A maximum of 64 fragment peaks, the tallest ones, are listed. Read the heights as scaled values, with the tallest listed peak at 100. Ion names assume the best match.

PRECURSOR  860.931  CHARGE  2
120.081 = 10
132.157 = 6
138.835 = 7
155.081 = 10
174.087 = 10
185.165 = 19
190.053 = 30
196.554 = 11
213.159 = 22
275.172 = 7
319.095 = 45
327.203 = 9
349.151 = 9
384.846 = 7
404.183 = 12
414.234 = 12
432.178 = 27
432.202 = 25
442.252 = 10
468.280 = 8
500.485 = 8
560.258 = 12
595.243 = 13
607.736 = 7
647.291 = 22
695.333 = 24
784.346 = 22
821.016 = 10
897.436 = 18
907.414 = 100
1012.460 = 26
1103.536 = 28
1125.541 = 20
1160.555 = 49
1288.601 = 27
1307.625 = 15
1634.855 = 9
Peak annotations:
* 275.172 = y3
* 695.333 = y7
* 907.414 = y9
* 1103.536 = y11
* 1160.555 = y12
* 1307.625 = y13
* 213.159 = b2
* 327.203 = b3
* 414.234 = b4
* 185.165 = a2
* 155.081 = internal GP
* 349.151 = internal NSF
* 120.081 = Imm-F
Sequence: VLNSFGPVPDFSGEGAK
Assignment confidence: almost certain
Modified residues: none | Elemental formula: C78H117N19O25 | Monoisotopic mass: 1719.8468 Da | Share of listed intensity explained: 44% | Bond coverage: 8 of 16 | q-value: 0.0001 | Organism: Sparus aurata | Precursor neutral mass: 1719.847 Da | Order not shown by the fragments: V1-L2, P7-V8, P9-D10, F11-E14, G15-K17

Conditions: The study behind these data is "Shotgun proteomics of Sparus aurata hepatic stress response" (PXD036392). The sample was obtained from Sparus aurata. Sample conditions: material: liver; trial: net handling; time: 45 days. Peptides were generated by digestion with trypsin. MS used: Q Exactive.